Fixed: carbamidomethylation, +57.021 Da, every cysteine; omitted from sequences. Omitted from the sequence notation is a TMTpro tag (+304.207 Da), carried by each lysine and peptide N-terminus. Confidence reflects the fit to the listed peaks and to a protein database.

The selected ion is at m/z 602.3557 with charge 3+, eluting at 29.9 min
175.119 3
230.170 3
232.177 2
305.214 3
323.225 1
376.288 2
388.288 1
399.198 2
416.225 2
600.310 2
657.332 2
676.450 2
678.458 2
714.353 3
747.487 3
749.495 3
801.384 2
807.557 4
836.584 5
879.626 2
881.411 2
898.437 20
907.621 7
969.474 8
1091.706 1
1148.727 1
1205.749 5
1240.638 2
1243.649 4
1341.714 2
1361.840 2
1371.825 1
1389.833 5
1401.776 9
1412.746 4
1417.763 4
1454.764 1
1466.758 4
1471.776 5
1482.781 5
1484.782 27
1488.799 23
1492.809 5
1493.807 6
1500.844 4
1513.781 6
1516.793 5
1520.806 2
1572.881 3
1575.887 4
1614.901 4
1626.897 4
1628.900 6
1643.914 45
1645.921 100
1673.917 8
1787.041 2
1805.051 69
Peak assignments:
y1	175.119
y4	416.225
y6	600.310
y7	657.332
y8	714.353
y9	801.384
y10	898.437
y11	969.474
y12	1401.776
b2	836.584
b3	907.621
b5	1091.706
b6	1148.727
b7	1205.749
b9	1389.833
y4-NH3	399.198
y10-NH3	881.411
b9-H2O	1371.825
a1	376.288
a3	879.626
a9	1361.840
precursor	1805.051
intact tag	305.214
Call: VKAPSGGPSPSGR, 99%
PTMs: only the fixed ones; Calculated monoisotopic mass: 1804.0452 Da; Matched intensity: 34%; From protein: Phosphatidylinositol 4,5-bisphosphate 5-phosphatase A (Inpp5j, Q9JMC1); Position in protein: 681-693

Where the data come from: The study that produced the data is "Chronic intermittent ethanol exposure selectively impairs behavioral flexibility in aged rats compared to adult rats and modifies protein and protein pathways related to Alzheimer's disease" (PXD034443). Source species: Rattus norvegicus. Sample conditions: material: hippocampus; time: aged (70 weeks old at start); tmt mix: ethanol gavage and water gavage rats; fraction: 15. The digest was prepared with trypsin. Recorded on Q Exactive HF.